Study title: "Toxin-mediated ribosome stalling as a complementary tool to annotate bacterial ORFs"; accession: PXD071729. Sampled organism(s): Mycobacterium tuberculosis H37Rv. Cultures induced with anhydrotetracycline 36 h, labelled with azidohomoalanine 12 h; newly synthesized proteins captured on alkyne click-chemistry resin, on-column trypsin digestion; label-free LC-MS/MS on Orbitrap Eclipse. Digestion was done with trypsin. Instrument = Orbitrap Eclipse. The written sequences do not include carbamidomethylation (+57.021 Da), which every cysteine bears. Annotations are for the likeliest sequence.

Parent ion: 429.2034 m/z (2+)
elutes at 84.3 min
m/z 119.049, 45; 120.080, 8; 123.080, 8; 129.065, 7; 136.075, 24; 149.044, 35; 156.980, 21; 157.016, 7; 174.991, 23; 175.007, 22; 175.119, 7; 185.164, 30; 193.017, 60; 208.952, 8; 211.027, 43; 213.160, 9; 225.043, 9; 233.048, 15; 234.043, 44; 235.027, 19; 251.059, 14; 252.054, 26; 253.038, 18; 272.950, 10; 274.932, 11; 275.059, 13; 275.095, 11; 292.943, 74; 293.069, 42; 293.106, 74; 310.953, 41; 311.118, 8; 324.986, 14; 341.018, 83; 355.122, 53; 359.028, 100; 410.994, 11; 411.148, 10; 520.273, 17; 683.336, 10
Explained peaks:
mz,ion
136.075,Imm-Y
520.273,y6
683.336,y7
Leading candidate: SSYGTGTGK
Confidence: fairly confident, 90%
Formula: C35H56N10O15
Mass error: -0.5 ppm
Explained intensity: 5%
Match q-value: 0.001
Protein's organism: Mycobacterium tuberculosis
Neutral mass: 856.392 Da
Order not fixed by the main ion series: G4-K9